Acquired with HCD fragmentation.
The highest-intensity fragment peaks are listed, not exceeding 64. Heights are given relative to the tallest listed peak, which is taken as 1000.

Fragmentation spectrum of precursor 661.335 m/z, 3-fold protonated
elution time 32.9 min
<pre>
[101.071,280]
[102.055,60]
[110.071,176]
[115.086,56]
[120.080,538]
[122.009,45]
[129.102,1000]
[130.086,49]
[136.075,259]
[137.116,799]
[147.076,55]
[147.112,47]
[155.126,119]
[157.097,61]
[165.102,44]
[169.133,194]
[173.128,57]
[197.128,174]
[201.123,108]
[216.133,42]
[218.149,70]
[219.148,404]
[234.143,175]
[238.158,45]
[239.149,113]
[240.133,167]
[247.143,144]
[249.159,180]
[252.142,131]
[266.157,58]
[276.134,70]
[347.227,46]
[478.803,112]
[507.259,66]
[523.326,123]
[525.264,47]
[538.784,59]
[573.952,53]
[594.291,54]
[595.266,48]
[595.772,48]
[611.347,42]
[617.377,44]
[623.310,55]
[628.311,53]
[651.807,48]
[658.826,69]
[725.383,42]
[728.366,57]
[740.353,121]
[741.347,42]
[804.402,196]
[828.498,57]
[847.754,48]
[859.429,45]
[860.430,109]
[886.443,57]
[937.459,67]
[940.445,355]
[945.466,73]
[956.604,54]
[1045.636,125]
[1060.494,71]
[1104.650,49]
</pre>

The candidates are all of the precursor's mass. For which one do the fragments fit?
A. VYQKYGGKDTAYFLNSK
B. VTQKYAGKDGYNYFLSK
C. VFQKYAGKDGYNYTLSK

It's C: VFQKYAGKDGYNYTLSK.

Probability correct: 0.99
Marked peaks: 147.112 is y1 | 234.143 is y2 | 347.227 is y3 | 611.347 is y5 | 725.383 is y6 | 945.466 is y8 | 1060.494 is y9 | 623.310 is y11++ | 658.826 is y12++ | 740.353 is y13++ | 804.402 is y14++ | 628.311 is y16+++ | 247.143 is b2 | 129.102 is y1-H2O | 130.086 is y1-NH3 | 216.133 is y2-H2O | 859.429 is y15-H2O++ | 538.784 is b10-H2O++ | 219.148 is a2 | 101.071 is imm. Q | 120.080 is imm. F | 136.075 is imm. Y